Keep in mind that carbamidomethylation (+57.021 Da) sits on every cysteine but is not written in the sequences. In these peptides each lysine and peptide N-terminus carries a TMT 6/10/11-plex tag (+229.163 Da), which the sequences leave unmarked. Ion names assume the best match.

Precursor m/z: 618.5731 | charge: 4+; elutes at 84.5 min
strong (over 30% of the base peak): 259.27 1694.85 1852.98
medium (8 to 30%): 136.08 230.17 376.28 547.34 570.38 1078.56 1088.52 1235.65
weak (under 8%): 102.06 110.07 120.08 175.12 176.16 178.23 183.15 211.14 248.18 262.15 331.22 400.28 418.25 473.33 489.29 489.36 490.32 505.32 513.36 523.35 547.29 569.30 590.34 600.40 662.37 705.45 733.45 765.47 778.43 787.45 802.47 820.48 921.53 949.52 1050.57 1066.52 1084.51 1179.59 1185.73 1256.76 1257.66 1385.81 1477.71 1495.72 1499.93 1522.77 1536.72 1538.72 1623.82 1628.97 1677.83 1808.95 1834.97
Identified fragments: 376.28 y1 +K, 490.32 y2 +N, 547.34 y3 +G, 662.37 y4 +N[Deamidated], 1084.51 y8, 1522.77 y12, 400.28 b2 +GI, 513.36 b3 +L, 570.38 b4 +G, 733.45 b5 +Y, 820.48 b6 +S, 949.52 b7 +E, 1078.56 b8 +E, 802.47 b6-H2O, 705.45 a5, 921.53 a7, 1050.57 a8, 569.30 int. PLVSGD, 102.06 immonium E, 136.08 immonium Y, 230.17 whole tag
Proposed peptide: GILGYSEEPLVSGDYN[Deamidated]GNK
Reliability: confident, 99%
Calculated mass: 2470.2633 Da
Backbone bonds with an ion: 12 of 18
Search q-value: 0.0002
Taxon: Bacillus subtilis
Neutral mass: 2470.263 Da

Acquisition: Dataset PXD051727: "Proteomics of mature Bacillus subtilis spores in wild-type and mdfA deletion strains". Source organism: Bacillus subtilis PY79. Enzymatic digestion was performed using trypsin. Instrument | Orbitrap Fusion.